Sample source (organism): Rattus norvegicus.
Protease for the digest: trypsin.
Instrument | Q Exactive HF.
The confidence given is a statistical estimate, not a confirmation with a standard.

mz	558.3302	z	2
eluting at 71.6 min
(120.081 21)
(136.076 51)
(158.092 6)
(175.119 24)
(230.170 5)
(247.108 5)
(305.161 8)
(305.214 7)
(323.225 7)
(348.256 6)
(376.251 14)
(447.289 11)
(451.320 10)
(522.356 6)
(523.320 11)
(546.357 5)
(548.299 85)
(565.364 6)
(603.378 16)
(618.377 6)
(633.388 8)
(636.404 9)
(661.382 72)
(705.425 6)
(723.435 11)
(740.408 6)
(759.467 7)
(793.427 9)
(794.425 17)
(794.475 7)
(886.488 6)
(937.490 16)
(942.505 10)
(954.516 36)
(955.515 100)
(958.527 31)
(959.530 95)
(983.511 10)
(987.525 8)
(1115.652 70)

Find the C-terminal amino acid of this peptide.
That is arginine (R).

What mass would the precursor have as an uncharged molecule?
Using (m/z − 1.00728) × 2, the mass is 1114.646 Da.

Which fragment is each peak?
y1 +R 175.119
y6 740.408
b1 +(+304.21)-A 376.251
b2 +F 523.320
b3 +L 636.404
b4 +S 723.435
b5 +A 794.475
y1-NH3 158.092
y2-NH3 305.161
b4-H2O 705.425
a1 348.256
precursor 1115.652
imm. F 120.081
intact tag 305.214

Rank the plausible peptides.
- (+304.21)-AFLSAFR (confidence 99%)

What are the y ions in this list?
y1 and y6.